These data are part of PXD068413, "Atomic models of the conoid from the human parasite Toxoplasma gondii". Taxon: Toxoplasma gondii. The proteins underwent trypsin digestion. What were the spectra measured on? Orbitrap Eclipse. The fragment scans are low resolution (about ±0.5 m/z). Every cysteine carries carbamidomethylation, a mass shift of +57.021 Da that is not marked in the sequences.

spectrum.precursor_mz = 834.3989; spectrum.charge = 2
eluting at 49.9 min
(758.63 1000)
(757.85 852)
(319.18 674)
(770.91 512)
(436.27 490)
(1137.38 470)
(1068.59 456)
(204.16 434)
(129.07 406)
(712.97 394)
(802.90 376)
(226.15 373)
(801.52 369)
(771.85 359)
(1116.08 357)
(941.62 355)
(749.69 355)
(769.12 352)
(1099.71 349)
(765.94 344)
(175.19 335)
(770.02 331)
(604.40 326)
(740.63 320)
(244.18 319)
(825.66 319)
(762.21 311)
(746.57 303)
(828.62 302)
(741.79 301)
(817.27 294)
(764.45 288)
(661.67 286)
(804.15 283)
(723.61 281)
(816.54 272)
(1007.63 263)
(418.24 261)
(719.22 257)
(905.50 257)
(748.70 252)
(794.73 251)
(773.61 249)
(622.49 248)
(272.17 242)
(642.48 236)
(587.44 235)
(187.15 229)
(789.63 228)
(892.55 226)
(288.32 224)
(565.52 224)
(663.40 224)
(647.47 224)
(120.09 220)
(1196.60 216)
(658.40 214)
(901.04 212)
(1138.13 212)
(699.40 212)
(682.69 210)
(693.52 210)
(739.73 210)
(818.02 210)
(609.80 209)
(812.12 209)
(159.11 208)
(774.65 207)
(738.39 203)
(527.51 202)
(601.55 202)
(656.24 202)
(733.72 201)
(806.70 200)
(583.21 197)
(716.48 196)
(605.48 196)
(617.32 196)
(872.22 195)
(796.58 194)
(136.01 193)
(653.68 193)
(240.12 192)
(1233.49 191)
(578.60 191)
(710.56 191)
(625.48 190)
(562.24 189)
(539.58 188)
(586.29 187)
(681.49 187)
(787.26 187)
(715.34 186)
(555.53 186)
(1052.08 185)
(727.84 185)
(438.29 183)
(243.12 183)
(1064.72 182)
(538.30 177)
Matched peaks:
  204.16 y2
  319.18 y3
  418.24 y4
  604.40 y5
  905.50 y8
  1068.59 y9
  1196.60 y10
  663.40 y11^2+
  712.97 y12^2+
  244.18 b3
  892.55 b8
  129.07 y1-H2O
  187.15 y2-NH3
  586.29 y5-H2O
  226.15 b3-H2O
  825.66 prec-H2O^2+
  136.01 immonium Y
  159.11 immonium W
Top hit: GSVVEKYEGDWVN(deam)GK
Estimated probability: 99%
Lower-ranked matches: none
Modifications: deamidation on N13
Molecular formula: C74H110N18O26
Explained intensity: 21%
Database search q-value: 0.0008
Protein match: Membrane occupation and recognition nexus protein MORN1 (MORN1, A0A125YJY8)
Location: 144-158
Protein's organism: Toxoplasma gondii
Observed mass: 1666.783 Da